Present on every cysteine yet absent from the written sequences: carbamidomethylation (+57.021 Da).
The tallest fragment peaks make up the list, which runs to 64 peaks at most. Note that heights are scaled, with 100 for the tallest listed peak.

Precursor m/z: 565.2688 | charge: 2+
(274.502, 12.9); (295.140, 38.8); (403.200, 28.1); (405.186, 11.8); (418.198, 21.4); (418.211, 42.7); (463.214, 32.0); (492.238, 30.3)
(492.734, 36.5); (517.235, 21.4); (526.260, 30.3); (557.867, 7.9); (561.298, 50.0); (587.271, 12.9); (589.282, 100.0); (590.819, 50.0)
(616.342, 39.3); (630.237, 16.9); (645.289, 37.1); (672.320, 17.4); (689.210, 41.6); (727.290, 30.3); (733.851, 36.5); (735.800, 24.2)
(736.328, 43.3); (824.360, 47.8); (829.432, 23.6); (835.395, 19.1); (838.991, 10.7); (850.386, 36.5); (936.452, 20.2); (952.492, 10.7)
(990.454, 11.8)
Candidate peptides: {"FFVM(+15.99)WGGNR": "99%"}
Mods: oxidation on M4; Chemical formula: C53H72N14O12S; Precursor error: +4.9 ppm; Cleavages seen: 4 of 8; Stretches of unproven order: G6-R9
Peak labels: b2 at 295.140 | y4 at 403.200 | y7++ at 418.198 | y5 at 589.282 | y6-CH4SO at 672.320 | y6 at 736.328 | y7 at 835.395

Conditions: This sample is of Flavobacterium johnsoniae origin. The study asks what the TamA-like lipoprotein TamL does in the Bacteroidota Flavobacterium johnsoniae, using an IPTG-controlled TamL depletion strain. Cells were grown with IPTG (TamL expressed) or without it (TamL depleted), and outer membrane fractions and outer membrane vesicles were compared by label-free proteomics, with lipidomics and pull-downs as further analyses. Recorded for this sample: medium: CYE medium. Cleaved with trypsin. Instrument | timsTOF Pro.